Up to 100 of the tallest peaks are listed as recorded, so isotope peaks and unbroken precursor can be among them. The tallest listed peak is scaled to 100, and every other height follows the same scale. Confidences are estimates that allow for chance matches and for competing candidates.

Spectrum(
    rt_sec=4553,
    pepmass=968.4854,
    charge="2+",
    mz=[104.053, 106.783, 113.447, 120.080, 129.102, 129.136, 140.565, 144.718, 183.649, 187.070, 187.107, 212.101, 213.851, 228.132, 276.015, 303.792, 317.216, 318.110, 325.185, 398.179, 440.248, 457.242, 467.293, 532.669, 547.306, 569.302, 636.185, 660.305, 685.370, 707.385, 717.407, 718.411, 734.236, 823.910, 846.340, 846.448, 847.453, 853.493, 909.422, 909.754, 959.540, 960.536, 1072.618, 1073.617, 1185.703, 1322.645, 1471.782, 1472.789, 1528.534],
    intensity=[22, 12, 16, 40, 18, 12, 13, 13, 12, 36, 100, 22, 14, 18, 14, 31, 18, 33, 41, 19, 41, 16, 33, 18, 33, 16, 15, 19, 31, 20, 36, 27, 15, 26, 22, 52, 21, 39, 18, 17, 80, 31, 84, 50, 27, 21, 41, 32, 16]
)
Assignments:
ion	m/z
y3	317.216
y5	547.306
y7	717.407
y8	846.448
y9	959.540
y10	1072.618
y11	1185.703
y14	1471.782
b2	187.070
b3	318.110
y1-18	129.102
b7-17	734.236
b8-18	846.340
internal NI	228.132
imm(M)	104.053
imm(F)	120.080
y7 iso1	718.411
y8 iso1	847.453
y9 iso1	960.536
y10 iso1	1073.617
y14 iso1	1472.789
Likeliest peptide: EGMFGDNIIIEGLTEGLK, high, 90%
Mods: none | Formula: C85H138N20O29S | Error: -5.0 ppm | Share of listed intensity explained: 53% | Measured neutral mass: 1934.956 Da | Order taken from the database: E1-G2, G5-N7, G12-L13, T14-E15, G16-K18

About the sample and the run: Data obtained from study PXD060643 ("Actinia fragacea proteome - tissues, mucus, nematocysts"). The sample originates from Actinia fragacea. Recorded for this sample: extract: SDT buffer protein extract, trypsin digest. The sample was digested using trypsin. Data were collected on Q Exactive HF.